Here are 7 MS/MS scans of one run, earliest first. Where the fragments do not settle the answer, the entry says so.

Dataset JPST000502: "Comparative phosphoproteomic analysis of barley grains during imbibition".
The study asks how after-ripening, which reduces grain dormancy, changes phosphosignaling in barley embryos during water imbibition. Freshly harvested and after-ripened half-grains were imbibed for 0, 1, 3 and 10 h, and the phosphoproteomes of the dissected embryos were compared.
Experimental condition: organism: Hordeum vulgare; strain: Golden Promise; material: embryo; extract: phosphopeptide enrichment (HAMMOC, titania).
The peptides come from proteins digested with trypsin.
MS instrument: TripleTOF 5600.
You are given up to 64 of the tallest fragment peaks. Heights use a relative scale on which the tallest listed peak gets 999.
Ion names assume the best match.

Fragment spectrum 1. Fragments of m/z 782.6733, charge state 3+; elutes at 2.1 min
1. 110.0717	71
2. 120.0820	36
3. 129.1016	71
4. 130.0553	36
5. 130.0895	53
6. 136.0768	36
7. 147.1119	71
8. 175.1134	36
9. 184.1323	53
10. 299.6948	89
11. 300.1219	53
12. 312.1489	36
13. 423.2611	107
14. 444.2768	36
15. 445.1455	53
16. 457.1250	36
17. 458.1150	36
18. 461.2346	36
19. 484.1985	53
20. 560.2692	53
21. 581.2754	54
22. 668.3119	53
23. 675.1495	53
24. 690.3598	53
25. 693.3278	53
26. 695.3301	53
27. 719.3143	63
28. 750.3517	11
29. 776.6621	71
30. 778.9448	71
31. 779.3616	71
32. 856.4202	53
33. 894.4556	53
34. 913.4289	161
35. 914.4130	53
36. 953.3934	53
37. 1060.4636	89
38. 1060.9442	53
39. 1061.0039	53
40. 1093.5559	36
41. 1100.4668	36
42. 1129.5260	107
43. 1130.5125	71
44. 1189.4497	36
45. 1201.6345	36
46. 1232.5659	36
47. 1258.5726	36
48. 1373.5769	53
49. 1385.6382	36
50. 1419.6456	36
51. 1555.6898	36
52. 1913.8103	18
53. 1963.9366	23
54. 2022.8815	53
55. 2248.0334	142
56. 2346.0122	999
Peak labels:
- y1, 147.11
- y3, 423.26
- y8, 856.42
- y9, 913.43
- y11, 1129.53
- y12, 1258.57
- y13, 1373.58
- y21^2, 1060.94
- b22^2, 1100.47
- y1-H2O, 129.10
- y21-H3PO4, 2022.88
- y22-H3PO4^2, 1060.46
- b12-H3PO4^2, 560.27
- b14-H3PO4^2, 668.31
- prec-H2O^3, 776.66
- prec, 2346.01
- imm(H), 110.07
- imm(F), 120.08
- imm(Y), 136.08
Ranked matches: {"KPSGGS[Phospho]HGGKDESEGGGFGDYLK": "weak, 55%", "KPS[Phospho]GGSHGGKDESEGGGFGDYLK": "very weak, 35%"}
Neutral mass: 2344.998 Da

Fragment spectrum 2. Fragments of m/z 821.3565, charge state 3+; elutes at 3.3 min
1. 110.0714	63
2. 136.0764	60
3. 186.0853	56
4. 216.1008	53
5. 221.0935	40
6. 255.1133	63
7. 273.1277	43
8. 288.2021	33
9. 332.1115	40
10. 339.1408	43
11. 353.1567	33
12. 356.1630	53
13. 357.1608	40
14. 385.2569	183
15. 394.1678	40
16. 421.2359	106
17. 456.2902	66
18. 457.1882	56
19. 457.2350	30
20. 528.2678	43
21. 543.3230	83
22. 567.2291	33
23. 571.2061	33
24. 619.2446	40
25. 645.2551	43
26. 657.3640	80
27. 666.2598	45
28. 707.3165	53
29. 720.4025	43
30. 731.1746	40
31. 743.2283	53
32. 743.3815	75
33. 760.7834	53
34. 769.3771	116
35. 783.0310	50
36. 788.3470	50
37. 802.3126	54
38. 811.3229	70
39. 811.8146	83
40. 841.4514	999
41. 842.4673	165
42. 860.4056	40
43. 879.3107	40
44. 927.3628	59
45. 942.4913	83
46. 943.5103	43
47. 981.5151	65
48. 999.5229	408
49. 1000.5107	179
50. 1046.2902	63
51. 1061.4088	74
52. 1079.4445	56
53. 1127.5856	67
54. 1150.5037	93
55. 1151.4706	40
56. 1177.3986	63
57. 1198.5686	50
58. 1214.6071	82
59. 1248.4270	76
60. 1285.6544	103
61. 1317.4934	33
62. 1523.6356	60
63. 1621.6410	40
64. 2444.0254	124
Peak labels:
- y2, 288.20
- y3, 385.26
- y4, 456.29
- y5, 543.32
- y6, 657.36
- y8, 841.45
- y8^2, 421.24
- y9, 942.49
- y10, 999.52
- y11, 1127.59
- y12, 1214.61
- y13, 1285.65
- y15^2, 743.38
- y17^2, 860.41
- b2, 186.09
- b7, 743.23
- b11, 1177.40
- b12, 1248.43
- y10-H2O, 981.52
- b3-H3PO4, 255.11
- b4-H3PO4, 356.16
- b7-H3PO4, 645.26
- b9-H3PO4, 879.31
- b11-H3PO4, 1079.44
- b16-H3PO4, 1523.64
Ranked matches: {"NAS[Phospho]TSSDM[Oxidation]SSLASQGTPSNSAPLR": "weak, 40%", "NASTS[Phospho]SDM[Oxidation]SSLASQGTPSNSAPLR": "very weak, 25%", "NASTSS[Phospho]DM[Oxidation]SSLASQGTPSNSAPLR": "very weak, 15%", "NAST[Phospho]SSDM[Oxidation]SSLASQGTPSNSAPLR": "very weak, 15%"}
Neutral mass: 2461.048 Da

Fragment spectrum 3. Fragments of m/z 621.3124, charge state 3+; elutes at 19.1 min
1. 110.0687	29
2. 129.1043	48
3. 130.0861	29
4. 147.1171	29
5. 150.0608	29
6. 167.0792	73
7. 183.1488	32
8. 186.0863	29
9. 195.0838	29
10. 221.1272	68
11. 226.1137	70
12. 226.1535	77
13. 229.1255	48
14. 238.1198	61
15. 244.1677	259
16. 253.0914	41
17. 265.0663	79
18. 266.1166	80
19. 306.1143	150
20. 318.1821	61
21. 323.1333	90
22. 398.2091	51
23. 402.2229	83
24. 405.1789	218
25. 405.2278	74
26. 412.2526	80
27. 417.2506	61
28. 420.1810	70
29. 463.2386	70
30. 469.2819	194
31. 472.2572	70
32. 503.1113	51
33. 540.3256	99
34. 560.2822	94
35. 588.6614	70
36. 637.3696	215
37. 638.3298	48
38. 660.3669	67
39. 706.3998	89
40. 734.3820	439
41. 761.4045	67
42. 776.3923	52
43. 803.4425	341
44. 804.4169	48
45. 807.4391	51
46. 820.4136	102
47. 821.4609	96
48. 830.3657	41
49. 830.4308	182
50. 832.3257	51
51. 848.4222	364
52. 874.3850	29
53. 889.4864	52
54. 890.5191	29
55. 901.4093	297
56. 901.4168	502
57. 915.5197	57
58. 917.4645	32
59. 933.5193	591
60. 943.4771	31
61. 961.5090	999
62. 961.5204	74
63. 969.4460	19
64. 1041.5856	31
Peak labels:
- y2, 244.17
- y4, 412.25
- y5, 469.28
- y7, 637.37
- y9, 901.42
- b3, 405.23
- b7, 761.40
- b8, 848.42
- b9, 961.51
- y1-H2O, 129.10
- y1-NH3, 130.09
- y8-H3PO4, 706.40
- y9-H3PO4, 803.44
- y9-H3PO4^2, 402.22
- b8-H2O, 830.43
- b9-H2O^2, 472.26
- a2, 221.13
- a9, 933.52
- prec-H3PO4^3, 588.66
Ranked matches: {"TFRPGTTSLPS[Phospho]PAGPAPK": "very strong, 99%"}
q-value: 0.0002; Neutral mass: 1860.915 Da; Order not fixed by the main ion series: T1-R3, P4-T7, P10-S11, P12-A13, P15-A16, P17-K18

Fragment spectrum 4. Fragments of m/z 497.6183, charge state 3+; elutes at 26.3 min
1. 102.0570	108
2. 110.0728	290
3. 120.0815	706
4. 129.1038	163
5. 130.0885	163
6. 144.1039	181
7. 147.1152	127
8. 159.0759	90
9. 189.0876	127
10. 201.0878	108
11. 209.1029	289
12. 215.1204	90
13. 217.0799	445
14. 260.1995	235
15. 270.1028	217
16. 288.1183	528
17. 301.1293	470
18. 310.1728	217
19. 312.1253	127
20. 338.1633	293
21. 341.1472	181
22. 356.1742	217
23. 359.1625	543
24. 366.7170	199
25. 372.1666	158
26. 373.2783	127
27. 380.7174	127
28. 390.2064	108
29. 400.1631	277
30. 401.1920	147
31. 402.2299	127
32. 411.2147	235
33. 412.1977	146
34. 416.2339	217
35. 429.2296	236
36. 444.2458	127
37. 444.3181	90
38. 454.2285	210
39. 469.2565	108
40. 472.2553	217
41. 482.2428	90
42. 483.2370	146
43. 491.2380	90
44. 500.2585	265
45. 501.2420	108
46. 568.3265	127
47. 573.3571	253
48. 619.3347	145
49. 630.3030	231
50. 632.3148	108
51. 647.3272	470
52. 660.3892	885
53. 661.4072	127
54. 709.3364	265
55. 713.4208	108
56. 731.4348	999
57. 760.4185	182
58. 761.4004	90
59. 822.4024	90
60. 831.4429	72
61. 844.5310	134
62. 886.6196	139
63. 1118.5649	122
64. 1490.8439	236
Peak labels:
- y1, 147.12
- y2, 260.20
- y3, 373.28
- y4, 444.32
- y5, 573.36
- y6, 660.39
- y7, 731.43
- b3, 429.23
- b4, 500.26
- b5, 647.33
- b6, 760.42
- b6^2, 380.72
- b7, 831.44
- b7^2, 416.23
- b10, 1118.56
- y1-H2O, 129.10
- y1-NH3, 130.09
- y7-H2O, 713.42
- b3-H2O, 411.21
- b3-NH3, 412.20
- b4-H2O, 482.24
- b4-NH3, 483.24
- b5-NH3, 630.30
- a5, 619.33
- prec, 1490.84
- int AS, 159.08
- int EA, 201.09
- int HA, 209.10
- int ASE, 288.12
- int YH, 301.13
- int HAF, 356.17
- int YHA, 372.17
- int HAFL, 469.26
- imm(H), 110.07
- imm(F), 120.08
Ranked matches: {"KYHAFLASEAIIK": "very strong, 99%"}
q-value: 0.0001; Neutral mass: 1489.833 Da; Order not fixed by the main ion series: K1-H3

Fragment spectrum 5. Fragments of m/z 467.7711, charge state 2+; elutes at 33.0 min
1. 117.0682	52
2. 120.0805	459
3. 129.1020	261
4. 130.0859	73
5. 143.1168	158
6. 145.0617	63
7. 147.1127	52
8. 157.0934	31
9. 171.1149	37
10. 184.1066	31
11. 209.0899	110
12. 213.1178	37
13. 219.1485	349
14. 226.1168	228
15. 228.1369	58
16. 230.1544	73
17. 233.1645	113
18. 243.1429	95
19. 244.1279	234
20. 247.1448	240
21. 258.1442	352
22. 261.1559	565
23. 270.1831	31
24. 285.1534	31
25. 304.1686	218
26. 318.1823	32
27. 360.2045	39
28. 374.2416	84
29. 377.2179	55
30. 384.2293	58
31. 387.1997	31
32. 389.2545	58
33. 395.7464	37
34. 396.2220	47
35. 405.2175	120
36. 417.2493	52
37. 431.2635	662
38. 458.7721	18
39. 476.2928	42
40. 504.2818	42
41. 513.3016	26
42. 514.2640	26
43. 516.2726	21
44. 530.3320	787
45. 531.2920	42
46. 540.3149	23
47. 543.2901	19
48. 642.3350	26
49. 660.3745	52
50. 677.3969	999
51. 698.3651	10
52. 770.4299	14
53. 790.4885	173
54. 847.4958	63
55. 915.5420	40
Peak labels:
- y1, 147.11
- y2, 261.16
- y3, 374.24
- y4, 431.26
- y5, 530.33
- y6, 677.40
- y7, 790.49
- y7^2, 395.75
- y8, 847.50
- b2, 145.06
- b3, 258.14
- b4, 405.22
- b5, 504.28
- y1-H2O, 129.10
- y1-NH3, 130.09
- y2-NH3, 244.13
- y5-NH3, 513.30
- y6-NH3, 660.37
- b4-H2O, 387.20
- b6-H2O, 543.29
- b8-H2O, 770.43
- a3, 230.15
- a4, 377.22
- prec-H2O^2, 458.77
- int GL-CO, 143.12
- int GL, 171.11
- int FV-CO, 219.15
- int IN, 228.14
- int FV, 247.14
- int VGI, 270.18
- int FVG, 304.17
- int GLF, 318.18
- int GLFV, 417.25
- imm(F), 120.08
Ranked matches: {"SGLFVGINK": "very strong, 99%"}
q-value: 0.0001; Neutral mass: 933.528 Da; Order not fixed by the main ion series: none

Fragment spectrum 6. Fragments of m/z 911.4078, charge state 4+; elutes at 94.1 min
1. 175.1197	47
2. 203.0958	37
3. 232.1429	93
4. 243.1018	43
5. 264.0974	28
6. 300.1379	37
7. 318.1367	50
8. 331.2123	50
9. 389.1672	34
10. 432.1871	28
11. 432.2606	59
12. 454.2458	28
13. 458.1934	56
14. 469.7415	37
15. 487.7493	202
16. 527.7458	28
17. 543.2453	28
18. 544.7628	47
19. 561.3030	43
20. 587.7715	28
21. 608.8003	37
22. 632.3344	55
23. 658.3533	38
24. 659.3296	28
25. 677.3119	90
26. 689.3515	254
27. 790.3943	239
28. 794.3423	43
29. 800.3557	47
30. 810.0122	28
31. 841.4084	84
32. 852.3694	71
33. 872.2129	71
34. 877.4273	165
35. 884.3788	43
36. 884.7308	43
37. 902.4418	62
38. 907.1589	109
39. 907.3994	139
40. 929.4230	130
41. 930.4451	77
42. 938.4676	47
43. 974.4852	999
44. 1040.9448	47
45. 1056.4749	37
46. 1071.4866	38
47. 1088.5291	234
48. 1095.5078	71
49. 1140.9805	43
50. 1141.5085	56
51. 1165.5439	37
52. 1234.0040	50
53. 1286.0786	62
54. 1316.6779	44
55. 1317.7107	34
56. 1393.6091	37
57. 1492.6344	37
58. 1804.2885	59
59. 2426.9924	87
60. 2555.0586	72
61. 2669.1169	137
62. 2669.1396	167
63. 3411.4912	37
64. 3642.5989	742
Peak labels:
- y1, 175.12
- y2, 232.14
- y3, 331.21
- y4, 432.26
- y5, 561.30
- y6, 632.33
- y7, 689.35
- y8, 790.39
- y9, 877.43
- y10, 974.49
- y10^2, 487.75
- y11, 1088.53
- y11^2, 544.76
- y12^2, 608.80
- y31^3, 1056.47
- b4, 389.17
- b9, 929.42
- b24, 2426.99
- b25, 2555.06
- b25^3, 852.37
- b26, 2669.12
- b34, 3411.49
- y11-NH3, 1071.49
- b5-H2O, 458.19
- b11-H3PO4, 1095.51
- b14-H3PO4, 1393.61
- b23-H2O^2, 1140.98
- b26-H3PO4^2, 1286.08
- prec-NH3^4, 907.16
- prec, 3642.60
Ranked matches: {"TTDASPAREPS[Phospho]PSNPAHAGASSEQQNPSTGAETVGR": "weak, 55%", "TTDAS[Phospho]PAREPSPSNPAHAGASSEQQNPSTGAETVGR": "very weak, 10%", "TTDASPAREPSPS[Phospho]NPAHAGASSEQQNPSTGAETVGR": "very weak, 5%", "TTDASPAREPSPSNPAHAGAS[Phospho]SEQQNPSTGAETVGR": "very weak, 5%"}
Neutral mass: 3641.602 Da

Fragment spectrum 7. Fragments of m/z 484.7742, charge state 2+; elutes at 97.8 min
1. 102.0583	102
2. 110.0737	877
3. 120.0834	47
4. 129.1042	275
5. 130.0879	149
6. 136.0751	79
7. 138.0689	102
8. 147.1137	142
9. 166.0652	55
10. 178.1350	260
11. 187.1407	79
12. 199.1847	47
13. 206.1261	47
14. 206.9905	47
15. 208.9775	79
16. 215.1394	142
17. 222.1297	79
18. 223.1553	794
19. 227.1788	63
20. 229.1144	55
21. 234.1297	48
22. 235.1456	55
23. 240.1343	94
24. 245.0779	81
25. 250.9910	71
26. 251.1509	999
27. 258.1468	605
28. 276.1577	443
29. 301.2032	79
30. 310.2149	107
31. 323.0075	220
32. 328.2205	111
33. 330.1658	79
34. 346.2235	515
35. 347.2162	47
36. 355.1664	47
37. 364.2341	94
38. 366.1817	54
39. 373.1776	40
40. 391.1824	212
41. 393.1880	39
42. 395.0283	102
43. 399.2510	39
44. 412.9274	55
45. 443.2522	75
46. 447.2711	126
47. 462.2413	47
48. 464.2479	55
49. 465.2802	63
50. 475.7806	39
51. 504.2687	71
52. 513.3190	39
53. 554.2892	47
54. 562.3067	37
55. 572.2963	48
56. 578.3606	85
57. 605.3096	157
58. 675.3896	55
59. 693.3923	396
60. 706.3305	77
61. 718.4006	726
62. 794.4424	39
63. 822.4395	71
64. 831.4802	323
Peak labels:
- y1, 147.11
- y2, 276.16
- y3, 391.18
- y4, 504.27
- y5, 605.31
- y6, 718.40
- y7, 831.48
- b2, 251.15
- b3, 364.23
- b4, 465.28
- b5, 578.36
- b6, 693.39
- b7, 822.44
- y1-NH3, 130.09
- y2-H2O, 258.15
- y3-H2O, 373.18
- b3-H2O, 346.22
- b4-H2O, 447.27
- b6-H2O, 675.39
- a2, 223.16
- a7, 794.44
- int LT, 215.14
- int DE, 245.08
- int LLT-H2O, 310.21
- int LLT, 328.22
- int TLD, 330.17
- int LTLD, 443.25
- imm(H), 110.07
Ranked matches: {"HLLTLDEK": "very strong, 99%"}
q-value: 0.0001; Neutral mass: 967.534 Da; Order not fixed by the main ion series: none